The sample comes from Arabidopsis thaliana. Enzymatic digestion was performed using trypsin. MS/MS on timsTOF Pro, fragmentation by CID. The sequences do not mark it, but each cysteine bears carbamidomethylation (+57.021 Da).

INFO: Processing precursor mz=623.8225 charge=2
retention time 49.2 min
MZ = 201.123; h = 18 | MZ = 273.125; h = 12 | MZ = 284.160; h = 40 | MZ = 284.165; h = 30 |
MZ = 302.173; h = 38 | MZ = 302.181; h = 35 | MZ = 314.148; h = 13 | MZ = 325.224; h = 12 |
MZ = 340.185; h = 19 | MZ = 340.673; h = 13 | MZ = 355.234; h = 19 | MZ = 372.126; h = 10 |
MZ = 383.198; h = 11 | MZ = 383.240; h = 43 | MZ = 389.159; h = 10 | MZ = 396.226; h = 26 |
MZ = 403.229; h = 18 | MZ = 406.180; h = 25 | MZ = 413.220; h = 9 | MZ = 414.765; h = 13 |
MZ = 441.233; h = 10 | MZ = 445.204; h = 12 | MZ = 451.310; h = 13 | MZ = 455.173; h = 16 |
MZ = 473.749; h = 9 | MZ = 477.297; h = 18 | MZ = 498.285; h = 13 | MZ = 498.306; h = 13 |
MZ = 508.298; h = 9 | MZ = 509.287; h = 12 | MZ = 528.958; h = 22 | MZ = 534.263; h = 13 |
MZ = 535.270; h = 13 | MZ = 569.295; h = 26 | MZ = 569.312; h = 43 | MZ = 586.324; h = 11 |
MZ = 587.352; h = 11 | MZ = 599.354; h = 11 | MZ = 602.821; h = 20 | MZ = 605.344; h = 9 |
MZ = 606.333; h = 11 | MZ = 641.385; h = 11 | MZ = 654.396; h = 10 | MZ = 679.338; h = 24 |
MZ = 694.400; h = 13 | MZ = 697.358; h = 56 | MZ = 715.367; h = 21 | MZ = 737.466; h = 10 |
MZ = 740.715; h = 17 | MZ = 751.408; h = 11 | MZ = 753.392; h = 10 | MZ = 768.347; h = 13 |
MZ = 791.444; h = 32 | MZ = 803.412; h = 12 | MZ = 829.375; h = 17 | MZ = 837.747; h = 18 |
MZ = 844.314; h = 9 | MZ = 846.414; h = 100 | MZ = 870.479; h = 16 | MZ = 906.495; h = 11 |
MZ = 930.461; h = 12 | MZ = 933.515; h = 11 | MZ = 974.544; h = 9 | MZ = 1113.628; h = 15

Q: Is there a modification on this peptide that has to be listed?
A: Nope.

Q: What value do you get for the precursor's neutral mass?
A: It comes to 1245.630 Da, via (m/z − 1.00728) × 2.

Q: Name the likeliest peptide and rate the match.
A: SLTVPELTQQM
Probability: 95%
Alternatives: none

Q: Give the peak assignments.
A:
  201.123 b2
  284.160 b3-H2O
  302.173 b3
  389.159 y3-NH3
  406.180 y3
  498.285 b5
  569.295 int PELTQ
  697.358 int PELTQQ
  829.375 y7-NH3
  846.414 y7

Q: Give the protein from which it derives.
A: Tubulin beta-3 chain (TUBB3, Q9ASR0), residues 283 to 293; it is shared, with other genes numbering 7.

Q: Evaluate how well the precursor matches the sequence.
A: +2.4 ppm, based on a calculated m/z of 623.8210.

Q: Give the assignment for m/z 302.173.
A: m/z 302.173 = b3; the first 3 residues (SLT), charge 1+.

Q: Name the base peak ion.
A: The annotation at m/z 846.414 is y7, which stands for the last 7 residues (PELTQQM), charge 1+.